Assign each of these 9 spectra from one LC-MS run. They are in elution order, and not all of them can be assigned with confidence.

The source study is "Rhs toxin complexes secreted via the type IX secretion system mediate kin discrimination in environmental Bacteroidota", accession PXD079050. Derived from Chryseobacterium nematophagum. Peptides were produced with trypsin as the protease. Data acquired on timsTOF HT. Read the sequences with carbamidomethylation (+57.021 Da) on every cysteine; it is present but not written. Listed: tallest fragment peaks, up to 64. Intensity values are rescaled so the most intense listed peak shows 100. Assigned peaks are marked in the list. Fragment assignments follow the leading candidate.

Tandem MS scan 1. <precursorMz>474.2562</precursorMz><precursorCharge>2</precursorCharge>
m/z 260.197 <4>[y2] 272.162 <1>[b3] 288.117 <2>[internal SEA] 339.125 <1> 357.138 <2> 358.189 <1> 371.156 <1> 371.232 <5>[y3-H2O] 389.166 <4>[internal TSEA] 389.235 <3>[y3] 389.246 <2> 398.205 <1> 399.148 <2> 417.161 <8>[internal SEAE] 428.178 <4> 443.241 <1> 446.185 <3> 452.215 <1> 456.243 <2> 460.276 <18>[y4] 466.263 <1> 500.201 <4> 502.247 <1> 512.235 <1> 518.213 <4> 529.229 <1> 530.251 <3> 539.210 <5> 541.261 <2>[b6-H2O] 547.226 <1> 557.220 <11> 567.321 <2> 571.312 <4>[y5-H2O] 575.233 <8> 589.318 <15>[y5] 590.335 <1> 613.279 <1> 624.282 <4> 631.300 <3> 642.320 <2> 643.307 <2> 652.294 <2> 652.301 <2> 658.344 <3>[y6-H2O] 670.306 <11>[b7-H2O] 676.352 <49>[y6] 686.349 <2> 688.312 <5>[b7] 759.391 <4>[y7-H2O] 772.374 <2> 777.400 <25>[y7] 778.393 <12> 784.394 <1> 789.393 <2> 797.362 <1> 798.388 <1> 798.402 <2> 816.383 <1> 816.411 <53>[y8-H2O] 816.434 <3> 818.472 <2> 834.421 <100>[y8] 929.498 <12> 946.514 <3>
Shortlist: {"LGTSEAEIK": "99%"}
Modified residues: none
Precursor error: +0.8 ppm
Peptide ends: one end was not made by the enzyme

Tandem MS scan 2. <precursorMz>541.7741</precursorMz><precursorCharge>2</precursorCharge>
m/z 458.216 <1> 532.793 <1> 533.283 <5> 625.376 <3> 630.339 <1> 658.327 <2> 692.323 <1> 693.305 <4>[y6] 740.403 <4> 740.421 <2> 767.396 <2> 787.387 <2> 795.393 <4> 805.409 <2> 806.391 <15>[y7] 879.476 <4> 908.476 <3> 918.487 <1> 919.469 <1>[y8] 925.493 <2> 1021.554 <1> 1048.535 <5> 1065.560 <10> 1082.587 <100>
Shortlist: {"YILSDNTQ[Deamidated]K": "45%", "YILSDN[Deamidated]TQK": "30%"}

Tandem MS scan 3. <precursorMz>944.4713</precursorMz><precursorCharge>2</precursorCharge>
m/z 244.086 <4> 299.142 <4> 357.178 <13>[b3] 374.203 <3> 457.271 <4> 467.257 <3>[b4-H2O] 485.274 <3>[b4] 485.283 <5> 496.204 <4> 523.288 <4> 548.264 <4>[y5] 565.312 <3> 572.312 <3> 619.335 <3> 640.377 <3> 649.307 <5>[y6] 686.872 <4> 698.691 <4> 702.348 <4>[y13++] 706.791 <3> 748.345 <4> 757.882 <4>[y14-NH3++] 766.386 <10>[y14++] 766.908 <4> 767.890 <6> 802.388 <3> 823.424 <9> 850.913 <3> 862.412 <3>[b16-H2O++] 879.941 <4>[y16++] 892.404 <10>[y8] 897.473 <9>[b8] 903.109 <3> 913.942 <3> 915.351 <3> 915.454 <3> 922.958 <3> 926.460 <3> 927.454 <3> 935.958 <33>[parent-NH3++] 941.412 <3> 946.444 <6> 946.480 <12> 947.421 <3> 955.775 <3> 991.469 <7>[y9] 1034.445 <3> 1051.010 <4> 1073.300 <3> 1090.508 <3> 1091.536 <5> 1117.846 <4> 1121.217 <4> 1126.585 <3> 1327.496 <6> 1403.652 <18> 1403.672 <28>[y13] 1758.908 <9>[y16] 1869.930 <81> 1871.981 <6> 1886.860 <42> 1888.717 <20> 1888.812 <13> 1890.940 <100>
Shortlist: {"ENIKPESVVENTNETGK": "80%"}

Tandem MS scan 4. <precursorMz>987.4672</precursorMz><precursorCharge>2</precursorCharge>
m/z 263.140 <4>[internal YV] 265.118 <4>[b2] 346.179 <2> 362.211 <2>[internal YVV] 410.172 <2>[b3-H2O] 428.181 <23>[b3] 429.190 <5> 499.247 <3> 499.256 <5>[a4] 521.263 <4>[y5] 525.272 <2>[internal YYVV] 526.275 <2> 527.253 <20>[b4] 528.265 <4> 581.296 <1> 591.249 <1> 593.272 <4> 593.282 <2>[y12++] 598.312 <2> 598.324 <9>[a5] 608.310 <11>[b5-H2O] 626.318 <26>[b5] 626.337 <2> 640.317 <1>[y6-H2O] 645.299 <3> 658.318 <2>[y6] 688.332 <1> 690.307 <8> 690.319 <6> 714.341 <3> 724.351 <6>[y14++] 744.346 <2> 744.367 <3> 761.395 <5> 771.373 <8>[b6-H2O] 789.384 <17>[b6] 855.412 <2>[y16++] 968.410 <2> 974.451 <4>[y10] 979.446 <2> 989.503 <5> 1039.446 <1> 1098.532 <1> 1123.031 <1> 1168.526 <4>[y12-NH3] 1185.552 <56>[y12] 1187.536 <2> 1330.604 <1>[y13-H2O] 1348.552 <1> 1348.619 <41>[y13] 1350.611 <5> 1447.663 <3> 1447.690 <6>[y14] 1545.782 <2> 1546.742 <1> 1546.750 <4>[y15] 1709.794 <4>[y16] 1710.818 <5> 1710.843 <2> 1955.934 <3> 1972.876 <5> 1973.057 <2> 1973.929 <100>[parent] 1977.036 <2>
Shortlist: {"TYYVVYPNGTTGHSTN[Deamidated]AK": "65%"}

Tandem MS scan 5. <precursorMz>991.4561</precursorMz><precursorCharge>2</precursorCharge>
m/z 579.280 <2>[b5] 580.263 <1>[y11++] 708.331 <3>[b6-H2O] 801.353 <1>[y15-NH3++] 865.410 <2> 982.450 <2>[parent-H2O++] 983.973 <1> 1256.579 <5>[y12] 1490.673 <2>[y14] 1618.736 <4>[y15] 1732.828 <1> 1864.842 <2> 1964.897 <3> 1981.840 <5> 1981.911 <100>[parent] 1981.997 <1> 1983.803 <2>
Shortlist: {"SYIQSFPNQ[Deamidated]GHTMNASAK": "35%", "SYIQSFPNQGHTMN[Deamidated]ASAK": "25%", "SYIQSFPN[Deamidated]QGHTMNASAK": "25%"}
Protein: Alpha/beta hydrolase (D1632_03905, A0A3M7LG72)
Location: 285-302
Taxon: Chryseobacterium nematophagum

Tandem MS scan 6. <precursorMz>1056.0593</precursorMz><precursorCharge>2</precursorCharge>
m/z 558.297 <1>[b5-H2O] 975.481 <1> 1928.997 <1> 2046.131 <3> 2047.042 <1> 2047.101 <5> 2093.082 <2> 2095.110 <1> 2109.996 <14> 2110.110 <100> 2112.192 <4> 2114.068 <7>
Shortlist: {"LTVFDISGKNVM[Oxidation]TQ[Deamidated]NVTVK": "20%", "LTVFDISGKNVM[Oxidation]TQN[Deamidated]VTVK": "15%", "LTVFDISGKN[Deamidated]VM[Oxidation]TQNVTVK": "15%"}

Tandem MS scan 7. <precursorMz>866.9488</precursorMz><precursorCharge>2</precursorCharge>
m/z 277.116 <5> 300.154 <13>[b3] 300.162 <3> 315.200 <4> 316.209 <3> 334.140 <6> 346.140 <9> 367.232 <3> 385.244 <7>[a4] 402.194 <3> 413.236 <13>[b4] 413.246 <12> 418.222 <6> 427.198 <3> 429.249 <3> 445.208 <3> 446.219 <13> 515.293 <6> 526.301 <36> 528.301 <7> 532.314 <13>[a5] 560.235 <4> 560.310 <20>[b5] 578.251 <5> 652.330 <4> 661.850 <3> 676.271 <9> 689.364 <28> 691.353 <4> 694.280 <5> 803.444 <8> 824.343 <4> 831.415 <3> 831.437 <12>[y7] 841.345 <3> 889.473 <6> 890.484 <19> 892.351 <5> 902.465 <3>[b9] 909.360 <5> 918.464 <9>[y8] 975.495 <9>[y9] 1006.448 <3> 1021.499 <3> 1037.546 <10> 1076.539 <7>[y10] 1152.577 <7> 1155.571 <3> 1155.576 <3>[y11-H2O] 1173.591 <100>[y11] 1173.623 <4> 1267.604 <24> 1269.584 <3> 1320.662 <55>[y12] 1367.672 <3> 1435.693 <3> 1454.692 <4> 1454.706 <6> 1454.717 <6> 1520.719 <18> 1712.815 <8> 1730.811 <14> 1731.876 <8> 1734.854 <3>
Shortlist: {"AN[Deamidated]LIFPTGSPSWSNIK": "85%"}
Modified residues: deamidation on N2
Precursor error: -0.1 ppm

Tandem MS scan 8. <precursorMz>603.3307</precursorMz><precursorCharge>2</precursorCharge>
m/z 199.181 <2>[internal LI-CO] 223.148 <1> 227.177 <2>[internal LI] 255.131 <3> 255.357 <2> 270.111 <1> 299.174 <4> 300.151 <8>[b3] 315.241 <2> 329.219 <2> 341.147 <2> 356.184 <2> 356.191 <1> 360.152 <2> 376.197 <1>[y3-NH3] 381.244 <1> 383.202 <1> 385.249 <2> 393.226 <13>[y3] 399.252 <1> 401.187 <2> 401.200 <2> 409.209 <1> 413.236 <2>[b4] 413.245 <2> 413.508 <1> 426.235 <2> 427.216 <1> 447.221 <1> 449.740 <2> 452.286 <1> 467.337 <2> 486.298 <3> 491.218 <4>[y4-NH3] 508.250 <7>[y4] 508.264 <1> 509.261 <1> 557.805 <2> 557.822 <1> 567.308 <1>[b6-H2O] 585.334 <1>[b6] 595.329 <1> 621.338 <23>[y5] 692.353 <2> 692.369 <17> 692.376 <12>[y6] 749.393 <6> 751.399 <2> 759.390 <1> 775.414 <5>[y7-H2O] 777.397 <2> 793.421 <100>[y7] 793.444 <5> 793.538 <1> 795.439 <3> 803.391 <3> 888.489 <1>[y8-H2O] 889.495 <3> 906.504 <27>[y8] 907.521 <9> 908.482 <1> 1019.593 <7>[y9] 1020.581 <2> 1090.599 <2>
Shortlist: {"N[Deamidated]ALITALDAFR": "98%"}
Modified residues: deamidation on N1
Precursor error: +1.4 ppm

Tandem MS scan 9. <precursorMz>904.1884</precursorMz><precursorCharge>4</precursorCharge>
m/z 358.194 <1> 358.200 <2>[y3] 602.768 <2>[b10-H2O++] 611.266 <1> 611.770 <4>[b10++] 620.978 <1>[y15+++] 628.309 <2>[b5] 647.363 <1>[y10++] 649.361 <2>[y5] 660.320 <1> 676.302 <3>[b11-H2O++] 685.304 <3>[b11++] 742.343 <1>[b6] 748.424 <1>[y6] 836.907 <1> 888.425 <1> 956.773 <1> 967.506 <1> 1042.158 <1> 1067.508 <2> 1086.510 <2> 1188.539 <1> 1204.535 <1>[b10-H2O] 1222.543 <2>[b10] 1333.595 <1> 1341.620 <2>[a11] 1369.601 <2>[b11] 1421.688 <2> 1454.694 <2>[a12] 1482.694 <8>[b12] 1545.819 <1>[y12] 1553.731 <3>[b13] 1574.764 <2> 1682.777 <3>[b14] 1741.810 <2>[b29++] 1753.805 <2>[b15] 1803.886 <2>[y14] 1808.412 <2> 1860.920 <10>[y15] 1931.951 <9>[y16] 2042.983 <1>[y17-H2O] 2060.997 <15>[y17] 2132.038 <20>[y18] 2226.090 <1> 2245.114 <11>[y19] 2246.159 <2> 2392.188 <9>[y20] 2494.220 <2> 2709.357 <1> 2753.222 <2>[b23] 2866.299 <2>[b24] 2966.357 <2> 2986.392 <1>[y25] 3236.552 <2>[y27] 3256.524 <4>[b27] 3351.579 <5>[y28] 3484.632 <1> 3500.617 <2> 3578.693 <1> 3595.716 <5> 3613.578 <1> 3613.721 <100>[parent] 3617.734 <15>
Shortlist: {"YVDLHNESYTFLAEAGEEHDRFEIVYKPEL": "99%"}
Modified residues: none
Precursor error: +5.4 ppm
Protein: T9SS C-terminal target domain-containing protein (D1632_04965, A0A3M7LFJ5)
Location: 695-724
Taxon: Chryseobacterium nematophagum
Peptide ends: one end was not made by the enzyme